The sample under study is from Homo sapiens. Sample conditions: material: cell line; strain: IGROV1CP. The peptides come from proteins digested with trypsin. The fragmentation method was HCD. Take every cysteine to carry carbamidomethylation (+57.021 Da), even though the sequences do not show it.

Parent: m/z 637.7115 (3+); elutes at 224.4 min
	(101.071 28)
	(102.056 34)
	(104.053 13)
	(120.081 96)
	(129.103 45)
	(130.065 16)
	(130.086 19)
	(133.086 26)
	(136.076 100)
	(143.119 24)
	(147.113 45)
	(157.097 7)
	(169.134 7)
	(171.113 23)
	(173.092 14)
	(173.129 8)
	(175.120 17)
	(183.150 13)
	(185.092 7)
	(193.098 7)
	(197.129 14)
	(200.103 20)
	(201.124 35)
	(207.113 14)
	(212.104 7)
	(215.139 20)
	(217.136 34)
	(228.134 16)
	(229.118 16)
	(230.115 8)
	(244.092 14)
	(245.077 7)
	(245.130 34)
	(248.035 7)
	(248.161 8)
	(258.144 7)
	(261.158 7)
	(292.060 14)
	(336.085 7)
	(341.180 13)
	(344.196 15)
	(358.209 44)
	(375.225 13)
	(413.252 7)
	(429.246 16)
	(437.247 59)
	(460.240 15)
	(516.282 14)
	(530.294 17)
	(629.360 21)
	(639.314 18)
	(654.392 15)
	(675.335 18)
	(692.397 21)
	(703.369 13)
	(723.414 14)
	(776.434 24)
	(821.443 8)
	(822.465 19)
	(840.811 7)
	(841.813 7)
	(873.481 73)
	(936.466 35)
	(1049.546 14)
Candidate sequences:
1) [Carbamyl]-VAAKVAALTGLPFVTAPNK, high, 98%
Mods: carbamylation on the N-terminus | Calculated mass: 1910.0989 Da | Precursor error: +7.2 ppm | Share of listed intensity explained: 39% | Protein: Fumarate hydratase, mitochondrial (FH, P07954) | Residues: 293-311 | Protein's organism: Homo sapiens
Identified fragments: 120.081 [F immonium] | 129.103 [y(1)-H2O] | 130.086 [y(1)-NH3] | 147.113 [y(1)] | 261.158 [y(2)] | 341.180 [y(3)-NH3] | 344.196 [int. PFV] | 358.209 [y(3)] | 413.252 [b(4)] | 429.246 [y(4)] | 437.247 [y(8) 2+] | 516.282 [int. PFVTA] | 530.294 [y(5)] | 629.360 [y(6)] | 654.392 [b(7)] | 776.434 [y(7)] | 873.481 [y(8)]